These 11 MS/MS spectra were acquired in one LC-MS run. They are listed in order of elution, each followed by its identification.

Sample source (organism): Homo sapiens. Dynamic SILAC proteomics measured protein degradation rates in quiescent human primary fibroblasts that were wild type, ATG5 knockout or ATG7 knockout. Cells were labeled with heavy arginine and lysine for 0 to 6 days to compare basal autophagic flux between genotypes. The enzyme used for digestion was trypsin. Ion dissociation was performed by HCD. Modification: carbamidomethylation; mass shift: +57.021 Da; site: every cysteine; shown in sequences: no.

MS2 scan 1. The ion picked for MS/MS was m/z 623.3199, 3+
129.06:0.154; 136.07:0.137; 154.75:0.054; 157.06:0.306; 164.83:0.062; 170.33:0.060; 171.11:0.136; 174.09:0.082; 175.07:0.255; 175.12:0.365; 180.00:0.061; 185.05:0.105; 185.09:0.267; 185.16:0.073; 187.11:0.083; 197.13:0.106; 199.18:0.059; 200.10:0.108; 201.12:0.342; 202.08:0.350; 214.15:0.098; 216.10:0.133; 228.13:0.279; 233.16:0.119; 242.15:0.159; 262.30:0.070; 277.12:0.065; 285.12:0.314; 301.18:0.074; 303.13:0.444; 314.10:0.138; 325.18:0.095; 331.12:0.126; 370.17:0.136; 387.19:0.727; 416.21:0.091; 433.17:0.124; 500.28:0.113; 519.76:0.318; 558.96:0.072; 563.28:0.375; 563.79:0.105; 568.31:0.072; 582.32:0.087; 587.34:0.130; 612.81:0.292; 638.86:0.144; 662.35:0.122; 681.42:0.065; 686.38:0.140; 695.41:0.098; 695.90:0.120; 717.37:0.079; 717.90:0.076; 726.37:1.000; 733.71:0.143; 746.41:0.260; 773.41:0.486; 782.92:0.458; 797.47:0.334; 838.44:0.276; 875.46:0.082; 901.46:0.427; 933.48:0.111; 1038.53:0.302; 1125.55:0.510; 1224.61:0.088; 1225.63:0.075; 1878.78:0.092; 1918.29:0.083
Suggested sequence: SSQIGAVVSHQSSVIPDR picked at isotope +1
How sure: 0.90
Alternative assignments: none
Explained peaks:
- y_1, 175.12
- y_3, 387.19
- y_4, 500.28
- y_6, 686.38
- y_7, 773.41
- y_8, 901.46
- y_9, 1038.53
- y_9^2, 519.76
- y_10, 1125.55
- y_10^2, 563.28
- y_11, 1224.61
- y_11^2, 612.81
- y_12^2, 662.35
- y_14^2, 726.37
- y_15^2, 782.92
- b_2, 175.07
- b_3, 303.13
- b_4, 416.21
- y_3-NH3, 370.17
- y_5-NH3, 582.32
- y_14-H2O^2, 717.37
- y_16-NH3^2, 838.44
- b_2-H2O, 157.06
- b_3-H2O, 285.12
- internal GA, 129.06
- internal IG, 171.11
- internal VS, 187.11
- internal QI-CO, 214.15
- internal SQ, 216.10
- internal GAV, 228.13
- internal QI, 242.15

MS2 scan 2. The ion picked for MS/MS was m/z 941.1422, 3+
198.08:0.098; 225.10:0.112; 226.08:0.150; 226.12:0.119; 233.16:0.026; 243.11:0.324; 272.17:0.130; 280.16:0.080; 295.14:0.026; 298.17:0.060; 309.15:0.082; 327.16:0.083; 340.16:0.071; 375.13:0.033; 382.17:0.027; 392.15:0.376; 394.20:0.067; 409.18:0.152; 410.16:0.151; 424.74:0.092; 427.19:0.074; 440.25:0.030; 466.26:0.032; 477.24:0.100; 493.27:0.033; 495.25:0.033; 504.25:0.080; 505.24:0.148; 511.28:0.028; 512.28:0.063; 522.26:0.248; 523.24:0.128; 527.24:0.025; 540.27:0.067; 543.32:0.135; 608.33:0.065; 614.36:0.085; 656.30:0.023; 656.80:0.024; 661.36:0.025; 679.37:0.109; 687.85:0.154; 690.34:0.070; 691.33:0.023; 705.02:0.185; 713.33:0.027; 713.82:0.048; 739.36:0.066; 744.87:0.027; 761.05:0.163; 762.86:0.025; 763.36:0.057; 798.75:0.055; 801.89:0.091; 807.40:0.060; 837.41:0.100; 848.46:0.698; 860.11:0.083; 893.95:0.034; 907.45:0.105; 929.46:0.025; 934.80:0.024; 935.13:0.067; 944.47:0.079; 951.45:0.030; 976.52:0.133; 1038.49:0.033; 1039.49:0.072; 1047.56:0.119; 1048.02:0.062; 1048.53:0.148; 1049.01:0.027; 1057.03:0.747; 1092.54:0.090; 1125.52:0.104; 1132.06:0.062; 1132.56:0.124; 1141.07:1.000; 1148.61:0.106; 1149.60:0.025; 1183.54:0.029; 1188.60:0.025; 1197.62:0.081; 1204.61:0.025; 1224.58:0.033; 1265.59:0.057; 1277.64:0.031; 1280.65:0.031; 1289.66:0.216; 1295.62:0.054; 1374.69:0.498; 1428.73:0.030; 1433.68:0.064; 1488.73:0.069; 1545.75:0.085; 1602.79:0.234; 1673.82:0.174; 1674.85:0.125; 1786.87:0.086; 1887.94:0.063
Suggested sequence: QNPSLPAPQTLAGGNPETAQPHAGTLPR picked at isotope +1
How sure: 0.90
Alternative assignments: none
Explained peaks:
- y_2, 272.17
- y_5, 543.32
- y_6, 614.36
- y_8, 848.46
- y_8^2, 424.74
- y_9, 976.52
- y_10, 1047.56
- y_11, 1148.61
- y_12, 1277.64
- y_13, 1374.69
- y_13^2, 687.85
- y_14, 1488.73
- y_14^2, 744.87
- y_15, 1545.75
- y_16, 1602.79
- y_16^2, 801.89
- y_17, 1673.82
- y_17^2, 837.41
- y_18^2, 893.95
- y_19, 1887.94
- y_19^2, 944.47
- y_21^2, 1057.03
- y_22^2, 1092.54
- y_23^2, 1141.07
- y_24^2, 1197.62
- y_26^2, 1289.66
- y_26^3, 860.11
- b_2, 243.11
- b_3, 340.16
- b_4, 427.19
- b_5, 540.27
- y_21-H2O^2, 1048.02
- y_21-NH3^2, 1048.53
- y_23-H2O^2, 1132.06
- y_23-NH3^2, 1132.56
- y_24-H2O^2, 1188.60
- y_26-H2O^2, 1280.65
- b_2-H2O, 225.10
- b_2-NH3, 226.08
- b_4-H2O, 409.18
- b_4-NH3, 410.16
- b_5-H2O, 522.26
- b_5-NH3, 523.24
- b_7-H2O, 690.34
- b_7-NH3, 691.33
- a_5, 512.28
- p-H2O^3, 934.80
- p-NH3^3, 935.13
- internal PQ, 226.12
- internal PSL-H2O, 280.16
- internal PSL, 298.17
- internal PQT-H2O, 309.15
- internal PQT, 327.16
- internal PAPQ, 394.20
- internal PQTL, 440.25
- internal PSLPA, 466.26
- internal PAPQT, 495.25
- internal PQTLA, 511.28
- internal PETAQ, 527.24
- internal PAPQTL, 608.33

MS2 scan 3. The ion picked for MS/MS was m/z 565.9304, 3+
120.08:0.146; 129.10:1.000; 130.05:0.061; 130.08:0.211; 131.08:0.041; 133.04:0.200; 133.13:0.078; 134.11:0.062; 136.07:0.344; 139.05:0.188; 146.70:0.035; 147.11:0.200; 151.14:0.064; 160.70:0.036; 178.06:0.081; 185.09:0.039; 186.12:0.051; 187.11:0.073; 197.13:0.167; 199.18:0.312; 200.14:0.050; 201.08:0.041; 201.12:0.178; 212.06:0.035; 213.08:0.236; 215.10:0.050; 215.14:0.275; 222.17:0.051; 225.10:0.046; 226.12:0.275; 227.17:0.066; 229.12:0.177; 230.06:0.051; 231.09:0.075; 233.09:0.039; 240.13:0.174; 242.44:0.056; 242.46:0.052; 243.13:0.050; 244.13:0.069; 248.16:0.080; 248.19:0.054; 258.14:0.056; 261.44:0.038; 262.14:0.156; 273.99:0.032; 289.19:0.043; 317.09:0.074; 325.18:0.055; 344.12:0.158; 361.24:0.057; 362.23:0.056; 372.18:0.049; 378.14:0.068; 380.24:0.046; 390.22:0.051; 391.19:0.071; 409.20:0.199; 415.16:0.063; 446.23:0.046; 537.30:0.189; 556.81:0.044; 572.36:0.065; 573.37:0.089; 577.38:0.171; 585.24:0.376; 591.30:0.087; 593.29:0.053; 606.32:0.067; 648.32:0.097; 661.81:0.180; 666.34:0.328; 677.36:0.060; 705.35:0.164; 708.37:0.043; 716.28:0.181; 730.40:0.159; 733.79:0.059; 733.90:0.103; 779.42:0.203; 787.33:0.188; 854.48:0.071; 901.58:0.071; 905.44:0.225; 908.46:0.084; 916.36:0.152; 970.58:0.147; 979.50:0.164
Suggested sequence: (carb)-SDKPDMAEIEKFDK
How sure: 0.99
Alternative assignments: none
Explained peaks:
- y_1, 147.11
- y_2, 262.14
- y_3, 409.20
- y_4, 537.30
- y_5, 666.34
- y_6, 779.42
- y_6^2, 390.22
- y_7, 908.46
- y_8, 979.50
- y_11^2, 661.81
- y_1-H2O, 129.10
- y_1-NH3, 130.08
- y_2-H2O, 244.13
- y_3-H2O, 391.19
- y_5-H2O, 648.32
- internal PDM, 344.12
- internal PDMA, 415.16
- immonium F, 120.08

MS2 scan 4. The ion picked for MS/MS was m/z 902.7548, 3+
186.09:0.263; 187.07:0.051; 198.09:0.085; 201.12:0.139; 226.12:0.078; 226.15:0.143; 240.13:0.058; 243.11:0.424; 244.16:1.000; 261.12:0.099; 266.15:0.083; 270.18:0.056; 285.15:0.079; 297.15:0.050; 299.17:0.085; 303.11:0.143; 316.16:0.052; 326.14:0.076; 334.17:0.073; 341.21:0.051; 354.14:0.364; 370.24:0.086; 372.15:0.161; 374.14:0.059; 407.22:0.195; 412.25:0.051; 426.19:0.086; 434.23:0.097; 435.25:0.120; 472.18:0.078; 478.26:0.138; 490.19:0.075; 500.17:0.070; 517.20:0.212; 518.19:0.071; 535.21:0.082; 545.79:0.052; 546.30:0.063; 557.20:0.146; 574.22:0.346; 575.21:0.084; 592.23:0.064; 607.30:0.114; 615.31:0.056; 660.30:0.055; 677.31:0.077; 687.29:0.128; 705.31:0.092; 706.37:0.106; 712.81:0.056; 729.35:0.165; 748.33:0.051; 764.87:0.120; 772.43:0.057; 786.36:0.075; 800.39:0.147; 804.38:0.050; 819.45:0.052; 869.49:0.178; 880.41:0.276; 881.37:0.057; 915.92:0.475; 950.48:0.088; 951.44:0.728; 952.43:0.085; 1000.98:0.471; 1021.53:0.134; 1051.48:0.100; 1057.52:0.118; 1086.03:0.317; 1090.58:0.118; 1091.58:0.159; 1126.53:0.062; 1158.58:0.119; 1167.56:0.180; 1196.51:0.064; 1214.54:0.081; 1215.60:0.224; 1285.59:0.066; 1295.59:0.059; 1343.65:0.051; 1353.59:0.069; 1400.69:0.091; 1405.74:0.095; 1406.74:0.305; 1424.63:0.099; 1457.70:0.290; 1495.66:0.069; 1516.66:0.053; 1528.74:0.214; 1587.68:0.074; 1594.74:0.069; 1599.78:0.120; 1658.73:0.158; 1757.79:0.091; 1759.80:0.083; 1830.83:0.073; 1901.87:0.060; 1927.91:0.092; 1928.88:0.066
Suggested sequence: EGGQYGLVAACAAGGQGHAMIVEAYPK picked at isotope +1
How sure: 0.90
Alternative assignments: none
Explained peaks:
- y_2, 244.16
- y_3, 407.22
- y_4, 478.26
- y_5, 607.30
- y_6, 706.37
- y_7, 819.45
- y_8, 950.48
- y_9, 1021.53
- y_10, 1158.58
- y_11, 1215.60
- y_12, 1343.65
- y_13, 1400.69
- y_14, 1457.70
- y_14^2, 729.35
- y_15, 1528.74
- y_15^2, 764.87
- y_16, 1599.78
- y_16^2, 800.39
- y_17, 1759.80
- y_17^2, 880.41
- y_18, 1830.83
- y_18^2, 915.92
- y_19, 1901.87
- y_19^2, 951.44
- y_20^2, 1000.98
- y_21^2, 1057.52
- y_22^2, 1086.03
- y_23^2, 1167.56
- b_2, 187.07
- b_4, 372.15
- b_5, 535.21
- b_6, 592.23
- b_7, 705.31
- b_8, 804.38
- y_2-H2O, 226.15
- b_4-H2O, 354.14
- b_5-H2O, 517.20
- b_5-NH3, 518.19
- b_6-H2O, 574.22
- b_7-H2O, 687.29
- b_8-H2O, 786.36
- a_7, 677.31
- internal GQ, 186.09
- internal GGQ, 243.11
- internal GLV, 270.18
- internal AAC, 303.11
- internal YGL, 334.17
- internal GLVA, 341.21
- internal AACA, 374.14

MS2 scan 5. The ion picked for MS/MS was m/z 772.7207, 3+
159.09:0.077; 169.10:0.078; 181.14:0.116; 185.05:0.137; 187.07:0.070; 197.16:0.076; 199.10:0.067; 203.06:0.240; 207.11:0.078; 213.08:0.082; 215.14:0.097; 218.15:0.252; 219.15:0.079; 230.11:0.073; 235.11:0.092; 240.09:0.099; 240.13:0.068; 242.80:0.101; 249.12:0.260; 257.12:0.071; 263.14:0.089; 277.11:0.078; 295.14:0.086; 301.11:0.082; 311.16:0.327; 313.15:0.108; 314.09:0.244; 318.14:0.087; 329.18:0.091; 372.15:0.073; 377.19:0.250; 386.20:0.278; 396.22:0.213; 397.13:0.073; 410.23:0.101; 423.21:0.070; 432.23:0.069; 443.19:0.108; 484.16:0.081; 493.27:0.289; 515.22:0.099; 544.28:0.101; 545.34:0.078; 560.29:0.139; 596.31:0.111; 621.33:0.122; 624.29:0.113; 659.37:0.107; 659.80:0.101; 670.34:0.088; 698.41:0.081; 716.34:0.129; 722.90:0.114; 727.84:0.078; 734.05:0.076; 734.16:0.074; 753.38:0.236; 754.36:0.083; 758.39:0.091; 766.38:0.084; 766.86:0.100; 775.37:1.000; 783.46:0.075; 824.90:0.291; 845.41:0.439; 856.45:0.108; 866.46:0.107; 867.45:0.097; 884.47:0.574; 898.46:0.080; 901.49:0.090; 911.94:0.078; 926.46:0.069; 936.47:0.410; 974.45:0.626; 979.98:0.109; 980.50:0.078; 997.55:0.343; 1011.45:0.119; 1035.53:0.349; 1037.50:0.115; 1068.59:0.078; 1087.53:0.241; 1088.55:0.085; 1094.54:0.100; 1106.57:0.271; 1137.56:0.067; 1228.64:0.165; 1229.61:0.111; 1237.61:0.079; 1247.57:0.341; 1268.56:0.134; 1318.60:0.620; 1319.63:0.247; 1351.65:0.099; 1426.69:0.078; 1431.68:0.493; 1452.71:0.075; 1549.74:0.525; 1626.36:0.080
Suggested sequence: KIDGQQTIIACIESHQFQAK picked at isotope +1
How sure: 0.90
Alternative assignments: none
Explained peaks:
- y_2, 218.15
- y_4, 493.27
- y_5, 621.33
- y_5^2, 311.16
- y_6, 758.39
- y_7, 845.41
- y_7^2, 423.21
- y_8, 974.45
- y_9, 1087.53
- y_9^2, 544.28
- y_10, 1247.57
- y_10^2, 624.29
- y_11, 1318.60
- y_11^2, 659.80
- y_12, 1431.68
- y_12^2, 716.34
- y_17^2, 979.98
- y_18^2, 1037.50
- b_6, 670.34
- b_7^2, 386.20
- b_8, 884.47
- b_9, 997.55
- b_10, 1068.59
- b_11, 1228.64
- b_16^2, 911.94
- y_3-NH3, 329.18
- b_4-H2O, 396.22
- b_4-NH3^2, 199.10
- b_5-NH3^2, 263.14
- b_7-H2O, 753.38
- b_7-NH3, 754.36
- b_7-H2O^2, 377.19
- b_8-H2O, 866.46
- b_8-NH3, 867.45
- b_13-H2O, 1452.71
- p-H2O^3, 766.38
- internal TI, 215.14
- internal QT, 230.11
- internal QQ, 257.12
- internal DGQ, 301.11

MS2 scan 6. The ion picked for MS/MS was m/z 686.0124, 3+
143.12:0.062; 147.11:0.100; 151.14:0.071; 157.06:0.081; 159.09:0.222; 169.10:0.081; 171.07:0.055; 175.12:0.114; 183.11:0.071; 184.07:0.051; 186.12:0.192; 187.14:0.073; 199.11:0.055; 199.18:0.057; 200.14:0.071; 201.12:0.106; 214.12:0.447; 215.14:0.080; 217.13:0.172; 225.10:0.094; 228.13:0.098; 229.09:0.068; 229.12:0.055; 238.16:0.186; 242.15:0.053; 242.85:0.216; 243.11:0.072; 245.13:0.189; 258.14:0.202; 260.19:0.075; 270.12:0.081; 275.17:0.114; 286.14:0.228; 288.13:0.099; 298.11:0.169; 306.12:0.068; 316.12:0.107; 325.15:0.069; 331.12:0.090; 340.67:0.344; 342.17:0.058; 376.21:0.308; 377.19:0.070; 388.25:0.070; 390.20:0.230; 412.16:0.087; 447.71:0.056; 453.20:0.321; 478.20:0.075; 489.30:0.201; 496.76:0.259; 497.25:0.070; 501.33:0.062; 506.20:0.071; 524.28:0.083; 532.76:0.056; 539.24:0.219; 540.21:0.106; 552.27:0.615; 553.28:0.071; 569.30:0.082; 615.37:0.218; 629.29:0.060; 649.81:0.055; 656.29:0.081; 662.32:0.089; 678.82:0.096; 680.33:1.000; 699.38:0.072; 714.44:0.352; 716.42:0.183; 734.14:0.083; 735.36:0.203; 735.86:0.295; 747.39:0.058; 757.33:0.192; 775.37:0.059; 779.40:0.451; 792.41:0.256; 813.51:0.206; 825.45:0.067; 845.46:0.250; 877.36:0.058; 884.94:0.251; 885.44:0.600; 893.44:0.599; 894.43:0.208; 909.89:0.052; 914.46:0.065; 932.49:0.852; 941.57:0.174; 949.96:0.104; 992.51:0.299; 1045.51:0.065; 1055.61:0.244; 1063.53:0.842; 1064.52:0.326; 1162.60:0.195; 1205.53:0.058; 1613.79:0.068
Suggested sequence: HSVEVQVNVMSENILTGAK picked at isotope +1
How sure: 0.85
Alternative assignments: something else 0.15
Explained peaks:
- y_1, 147.11
- y_3, 275.17
- y_4, 376.21
- y_5, 489.30
- y_7, 716.42
- y_8, 845.46
- y_9, 932.49
- y_10, 1063.53
- y_11, 1162.60
- b_2, 225.10
- b_4, 453.20
- b_5, 552.27
- b_6, 680.33
- b_6^2, 340.67
- b_7, 779.40
- b_7^2, 390.20
- b_8, 893.44
- b_9, 992.51
- b_9^2, 496.76
- y_2-H2O, 200.14
- y_2-NH3, 201.12
- y_3-NH3, 258.14
- y_10-H2O, 1045.51
- b_6-H2O, 662.32
- b_14-NH3^2, 775.37
- a_5, 524.28
- internal VN-CO, 186.12
- internal LT-CO, 187.14
- internal VN, 214.12
- internal LT, 215.14
- internal VQ, 228.13
- internal SEN, 331.12
- internal QVN, 342.17

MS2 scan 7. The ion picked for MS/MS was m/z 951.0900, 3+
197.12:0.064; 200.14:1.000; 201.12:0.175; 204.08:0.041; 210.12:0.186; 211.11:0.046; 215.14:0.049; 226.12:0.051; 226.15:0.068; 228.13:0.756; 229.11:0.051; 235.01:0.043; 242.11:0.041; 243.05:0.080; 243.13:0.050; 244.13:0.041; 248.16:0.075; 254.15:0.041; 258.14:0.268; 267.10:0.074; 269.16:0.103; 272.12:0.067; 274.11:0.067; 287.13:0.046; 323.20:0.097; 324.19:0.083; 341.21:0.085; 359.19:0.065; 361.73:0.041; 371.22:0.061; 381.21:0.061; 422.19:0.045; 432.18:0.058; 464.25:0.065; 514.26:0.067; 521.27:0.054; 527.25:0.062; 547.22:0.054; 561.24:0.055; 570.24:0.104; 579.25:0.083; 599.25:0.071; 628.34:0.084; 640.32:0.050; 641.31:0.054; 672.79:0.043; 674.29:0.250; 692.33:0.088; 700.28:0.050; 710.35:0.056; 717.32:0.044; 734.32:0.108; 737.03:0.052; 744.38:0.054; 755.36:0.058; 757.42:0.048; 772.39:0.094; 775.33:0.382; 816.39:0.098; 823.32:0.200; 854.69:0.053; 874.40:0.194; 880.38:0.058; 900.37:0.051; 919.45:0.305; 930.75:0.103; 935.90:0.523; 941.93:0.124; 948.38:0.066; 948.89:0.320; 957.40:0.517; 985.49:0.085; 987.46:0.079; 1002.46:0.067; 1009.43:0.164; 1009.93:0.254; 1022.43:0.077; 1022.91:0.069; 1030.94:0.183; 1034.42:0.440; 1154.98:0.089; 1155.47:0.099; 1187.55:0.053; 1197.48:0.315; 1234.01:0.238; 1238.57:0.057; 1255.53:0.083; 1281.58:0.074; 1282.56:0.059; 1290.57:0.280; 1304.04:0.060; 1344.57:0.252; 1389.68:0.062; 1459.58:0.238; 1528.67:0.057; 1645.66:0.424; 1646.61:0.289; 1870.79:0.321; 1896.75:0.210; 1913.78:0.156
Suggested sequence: (carb)-Q(deam)VIGTGSFFPKGEDFYCVTCHETK
How sure: 0.98
Alternative assignments: none
Explained peaks:
- y_2, 248.16
- y_4, 514.26
- y_5, 674.29
- y_6, 775.33
- y_7, 874.40
- y_8, 1034.42
- y_9, 1197.48
- y_9^2, 599.25
- y_10, 1344.57
- y_10^2, 672.79
- y_11, 1459.58
- y_13, 1645.66
- y_13^2, 823.32
- y_15, 1870.79
- y_15^2, 935.90
- y_16^2, 1009.43
- y_19^2, 1154.98
- y_21^2, 1234.01
- y_22^2, 1290.57
- b_2, 272.12
- y_3-H2O, 359.19
- y_22-H2O^2, 1281.58
- b_8-H2O, 816.39
- a_2, 244.13
- internal VIGT, 371.22
- y_16^2 M+1, 1009.93

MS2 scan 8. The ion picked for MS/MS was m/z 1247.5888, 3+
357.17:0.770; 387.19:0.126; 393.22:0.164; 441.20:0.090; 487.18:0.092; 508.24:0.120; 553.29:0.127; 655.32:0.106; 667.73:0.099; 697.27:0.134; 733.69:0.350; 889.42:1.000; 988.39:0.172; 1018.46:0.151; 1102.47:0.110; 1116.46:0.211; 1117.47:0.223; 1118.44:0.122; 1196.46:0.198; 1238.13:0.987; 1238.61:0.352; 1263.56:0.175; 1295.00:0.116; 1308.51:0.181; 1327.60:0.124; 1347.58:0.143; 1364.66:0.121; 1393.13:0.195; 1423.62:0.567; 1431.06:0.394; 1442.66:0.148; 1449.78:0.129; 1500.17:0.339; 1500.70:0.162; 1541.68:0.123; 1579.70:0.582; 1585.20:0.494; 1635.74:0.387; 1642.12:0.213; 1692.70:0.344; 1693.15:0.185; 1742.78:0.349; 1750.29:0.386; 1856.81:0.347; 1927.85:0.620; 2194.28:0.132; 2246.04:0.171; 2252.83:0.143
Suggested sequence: IQDLTGLDVSTAEELQVANYGVGGQYEPHFDFAR picked at isotope +1
How sure: 0.90
Alternative assignments: none
Explained peaks:
- y_3, 393.22
- y_4, 508.24
- y_5, 655.32
- y_7, 889.42
- y_8, 1018.46
- y_12, 1423.62
- y_14, 1579.70
- y_15, 1742.78
- y_16, 1856.81
- y_17, 1927.85
- y_22^2, 1263.56
- y_25^2, 1393.13
- y_26^2, 1442.66
- y_27^2, 1500.17
- y_30^2, 1635.74
- b_3, 357.17
- b_5-H2O, 553.29

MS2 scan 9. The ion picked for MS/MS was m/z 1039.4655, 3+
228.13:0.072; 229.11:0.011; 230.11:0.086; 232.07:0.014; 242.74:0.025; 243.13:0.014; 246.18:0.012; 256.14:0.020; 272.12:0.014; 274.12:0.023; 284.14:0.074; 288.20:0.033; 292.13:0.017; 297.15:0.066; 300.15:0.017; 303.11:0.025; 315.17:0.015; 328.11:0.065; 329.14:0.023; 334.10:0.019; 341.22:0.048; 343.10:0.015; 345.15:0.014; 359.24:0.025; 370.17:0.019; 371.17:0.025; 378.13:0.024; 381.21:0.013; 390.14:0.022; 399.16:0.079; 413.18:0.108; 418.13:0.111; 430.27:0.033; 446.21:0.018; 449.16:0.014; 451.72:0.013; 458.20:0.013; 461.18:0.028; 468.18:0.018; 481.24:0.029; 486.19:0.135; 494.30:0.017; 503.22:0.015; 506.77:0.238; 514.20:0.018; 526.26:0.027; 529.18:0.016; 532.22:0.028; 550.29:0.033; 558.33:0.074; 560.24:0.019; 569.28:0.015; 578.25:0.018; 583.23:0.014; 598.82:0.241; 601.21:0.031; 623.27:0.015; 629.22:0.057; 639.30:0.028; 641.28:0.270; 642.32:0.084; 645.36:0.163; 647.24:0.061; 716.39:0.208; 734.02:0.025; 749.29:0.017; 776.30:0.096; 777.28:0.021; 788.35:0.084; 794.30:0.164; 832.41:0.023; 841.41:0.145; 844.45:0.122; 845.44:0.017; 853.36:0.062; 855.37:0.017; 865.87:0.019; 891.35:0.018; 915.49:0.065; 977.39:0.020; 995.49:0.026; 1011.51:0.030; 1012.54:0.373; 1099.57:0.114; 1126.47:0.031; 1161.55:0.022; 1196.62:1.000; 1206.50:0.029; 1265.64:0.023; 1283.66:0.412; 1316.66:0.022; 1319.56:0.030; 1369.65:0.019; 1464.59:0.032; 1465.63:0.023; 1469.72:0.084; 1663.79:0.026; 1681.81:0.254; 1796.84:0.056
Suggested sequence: TQCAADFPWELDPDWSPSPAQASGAAALR picked at isotope +1
How sure: 0.90
Alternative assignments: none
Explained peaks:
- y_2, 288.20
- y_3, 359.24
- y_4, 430.27
- y_6, 558.33
- y_7, 645.36
- y_8, 716.39
- y_9, 844.45
- y_10, 915.49
- y_11, 1012.54
- y_11^2, 506.77
- y_12, 1099.57
- y_12^2, 550.29
- y_13, 1196.62
- y_13^2, 598.82
- y_14, 1283.66
- y_15, 1469.72
- y_17, 1681.81
- y_17^2, 841.41
- y_18, 1796.84
- y_22^2, 1161.55
- b_2, 230.11
- b_3, 390.14
- b_4, 461.18
- b_5, 532.22
- b_6, 647.24
- b_7, 794.30
- b_11, 1319.56
- y_14-H2O, 1265.64
- y_17-H2O, 1663.79
- y_17-H2O^2, 832.41
- b_5-H2O, 514.20
- b_6-H2O, 629.22
- b_7-H2O, 776.30
- b_7-NH3, 777.28
- internal CA, 232.07
- internal EL, 243.13
- internal PW-CO, 256.14
- internal SPS, 272.12
- internal WS, 274.12
- internal PW, 284.14
- internal PAQ, 297.15
- internal CAA, 303.11
- internal DPD, 328.11
- internal WSP, 371.17
- internal PDW, 399.16
- internal CAAD, 418.13
- internal WSPS, 458.20
- internal PSPAQ, 481.24
- internal PDWS, 486.19
- internal PWEL, 526.26
- internal PWELD, 641.28

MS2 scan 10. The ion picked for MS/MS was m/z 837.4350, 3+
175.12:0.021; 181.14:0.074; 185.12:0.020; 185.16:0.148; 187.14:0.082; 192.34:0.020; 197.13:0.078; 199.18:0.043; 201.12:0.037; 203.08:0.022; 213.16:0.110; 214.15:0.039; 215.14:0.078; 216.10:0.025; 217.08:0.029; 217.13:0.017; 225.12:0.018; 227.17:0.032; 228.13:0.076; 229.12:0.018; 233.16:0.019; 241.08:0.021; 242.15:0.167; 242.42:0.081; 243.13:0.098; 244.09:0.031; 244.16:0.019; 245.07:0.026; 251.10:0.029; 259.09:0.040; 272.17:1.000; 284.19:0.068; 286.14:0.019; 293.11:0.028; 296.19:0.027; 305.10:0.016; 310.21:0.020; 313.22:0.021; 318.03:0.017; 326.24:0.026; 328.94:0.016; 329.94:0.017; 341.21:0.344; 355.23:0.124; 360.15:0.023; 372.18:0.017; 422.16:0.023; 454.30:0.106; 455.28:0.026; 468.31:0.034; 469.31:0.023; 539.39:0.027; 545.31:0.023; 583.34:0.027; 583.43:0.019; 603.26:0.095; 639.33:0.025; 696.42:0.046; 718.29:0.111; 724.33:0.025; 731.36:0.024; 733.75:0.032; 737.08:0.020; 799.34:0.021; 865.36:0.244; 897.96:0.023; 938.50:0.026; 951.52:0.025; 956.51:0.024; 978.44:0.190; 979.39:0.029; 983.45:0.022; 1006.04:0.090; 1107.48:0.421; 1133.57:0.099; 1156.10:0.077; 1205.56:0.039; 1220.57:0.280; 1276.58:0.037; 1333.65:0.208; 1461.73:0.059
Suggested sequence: (ac)-YIDQKFVLQLLELFDSEDPR
How sure: 0.99
Alternative assignments: none
Explained peaks:
- y_1, 175.12
- y_2, 272.17
- y_5, 603.26
- y_6, 718.29
- y_7, 865.36
- y_8, 978.44
- y_9, 1107.48
- y_10, 1220.57
- y_11, 1333.65
- y_12^2, 731.36
- internal VL-CO, 185.16
- internal LL-CO, 199.18
- internal ID-CO, 201.12
- internal VL, 213.16
- internal LQ-CO, 214.15
- internal LE-CO, 215.14
- internal DQ-CO, 216.10
- internal SE, 217.08
- internal LE-H2O, 225.12
- internal LL, 227.17
- internal ID, 229.12
- internal LQ, 242.15
- internal LE, 243.13
- internal DQ, 244.09
- internal ED, 245.07
- internal VLQ, 341.21
- internal LQL, 355.23
- internal VLQL, 454.30
- internal LQLL, 468.31

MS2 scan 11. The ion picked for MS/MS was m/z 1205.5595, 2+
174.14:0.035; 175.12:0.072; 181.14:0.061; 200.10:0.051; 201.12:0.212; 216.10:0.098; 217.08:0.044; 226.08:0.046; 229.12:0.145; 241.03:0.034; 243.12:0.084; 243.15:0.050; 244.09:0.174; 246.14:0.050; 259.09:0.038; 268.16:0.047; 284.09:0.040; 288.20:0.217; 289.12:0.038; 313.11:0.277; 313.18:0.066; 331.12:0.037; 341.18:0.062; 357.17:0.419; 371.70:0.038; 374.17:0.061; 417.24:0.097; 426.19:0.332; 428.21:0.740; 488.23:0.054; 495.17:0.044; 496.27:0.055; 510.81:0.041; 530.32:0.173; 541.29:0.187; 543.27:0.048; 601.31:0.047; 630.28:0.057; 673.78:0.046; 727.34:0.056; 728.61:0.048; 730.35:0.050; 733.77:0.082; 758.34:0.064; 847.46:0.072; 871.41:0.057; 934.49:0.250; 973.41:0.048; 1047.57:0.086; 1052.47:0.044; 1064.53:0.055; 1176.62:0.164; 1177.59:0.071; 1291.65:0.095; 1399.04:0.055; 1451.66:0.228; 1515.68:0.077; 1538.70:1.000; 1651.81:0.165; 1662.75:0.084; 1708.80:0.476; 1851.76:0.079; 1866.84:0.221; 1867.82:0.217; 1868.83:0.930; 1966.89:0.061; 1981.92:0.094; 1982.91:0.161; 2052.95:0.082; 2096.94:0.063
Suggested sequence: DLQAICGISCDELSSMVLELR picked at isotope +1
How sure: 0.90
Alternative assignments: none
Explained peaks:
- y_1, 175.12
- y_2, 288.20
- y_3, 417.24
- y_4, 530.32
- y_7, 847.46
- y_8, 934.49
- y_9, 1047.57
- y_10, 1176.62
- y_11, 1291.65
- y_12, 1451.66
- y_13, 1538.70
- y_14, 1651.81
- y_15, 1708.80
- y_16, 1868.83
- y_17, 1981.92
- y_18, 2052.95
- b_2, 229.12
- b_3, 357.17
- b_4, 428.21
- b_5, 541.29
- b_7, 758.34
- a_2, 201.12
- a_7, 730.35
- internal QA, 200.10
- internal LQA, 313.18
- y_17 M+1, 1982.91